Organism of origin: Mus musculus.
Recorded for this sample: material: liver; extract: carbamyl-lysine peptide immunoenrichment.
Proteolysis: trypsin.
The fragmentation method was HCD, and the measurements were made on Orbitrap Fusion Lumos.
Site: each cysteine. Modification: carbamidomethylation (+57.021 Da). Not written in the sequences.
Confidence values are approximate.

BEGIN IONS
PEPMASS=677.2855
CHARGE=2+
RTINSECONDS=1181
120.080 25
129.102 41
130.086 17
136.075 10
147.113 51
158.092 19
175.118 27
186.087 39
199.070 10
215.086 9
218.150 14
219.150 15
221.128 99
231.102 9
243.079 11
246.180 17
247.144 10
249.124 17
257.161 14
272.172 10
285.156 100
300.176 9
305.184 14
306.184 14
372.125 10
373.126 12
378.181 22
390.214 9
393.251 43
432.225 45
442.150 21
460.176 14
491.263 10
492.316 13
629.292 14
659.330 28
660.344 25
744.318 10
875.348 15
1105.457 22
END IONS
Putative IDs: {"TFTEMDSHEEK": "confident"}
PTMs: none
Formula: C56H84N14O23S
Residues whose order the peaks leave open: T1-F2, T3-E4, S7-E10
Fragment ions: immonium F 120.080, y1-H2O 129.102, y1-NH3 130.086, y1 147.113, a2 221.128, b2 249.124, y5 629.292, y6 744.318, y7 875.348, y9 1105.457